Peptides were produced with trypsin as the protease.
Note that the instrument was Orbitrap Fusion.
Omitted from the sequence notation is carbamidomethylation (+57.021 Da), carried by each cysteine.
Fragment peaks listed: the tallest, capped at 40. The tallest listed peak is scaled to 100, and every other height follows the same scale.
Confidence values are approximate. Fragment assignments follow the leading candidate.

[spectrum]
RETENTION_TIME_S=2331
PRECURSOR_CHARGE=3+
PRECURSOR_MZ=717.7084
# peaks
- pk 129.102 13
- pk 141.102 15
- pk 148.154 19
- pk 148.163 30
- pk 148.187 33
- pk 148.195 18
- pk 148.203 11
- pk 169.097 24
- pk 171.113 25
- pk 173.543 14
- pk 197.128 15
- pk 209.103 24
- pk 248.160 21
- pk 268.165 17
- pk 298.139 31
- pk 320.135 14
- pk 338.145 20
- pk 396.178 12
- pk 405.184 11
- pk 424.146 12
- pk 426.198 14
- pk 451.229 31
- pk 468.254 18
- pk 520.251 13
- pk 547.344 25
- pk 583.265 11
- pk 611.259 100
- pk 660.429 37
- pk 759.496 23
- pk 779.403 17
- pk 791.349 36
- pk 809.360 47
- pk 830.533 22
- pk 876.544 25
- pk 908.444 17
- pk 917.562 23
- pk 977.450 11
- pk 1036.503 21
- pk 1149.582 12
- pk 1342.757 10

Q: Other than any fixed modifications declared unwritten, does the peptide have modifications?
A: Modifications to report: none.

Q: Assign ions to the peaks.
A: 248.160 (y2); 547.344 (y5); 660.429 (y6); 759.496 (y7); 830.533 (y8); 917.562 (y9); 1342.757 (y13); 209.103 (b2); 338.145 (b3); 451.229 (b4); 611.259 (b5); 809.360 (b7); 405.184 (b7++); 977.450 (b9); 129.102 (y1-H2O); 320.135 (b3-H2O); 791.349 (b7-H2O); 396.178 (b7-H2O++); 583.265 (a5); 141.102 (internal-PA-CO); 169.097 (internal-PA); 171.113 (internal-AV); 298.139 (internal-PAE); 426.198 (internal-PAEQ)

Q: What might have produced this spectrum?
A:
* HAELCPTPAEQSAVLSLVTK (99%)
Likely co-fragmented peptide: LTALQEYIEAQR (2+), giving 779.403 (y6); 908.444 (y7); 1036.503 (y8); 1149.582 (y9)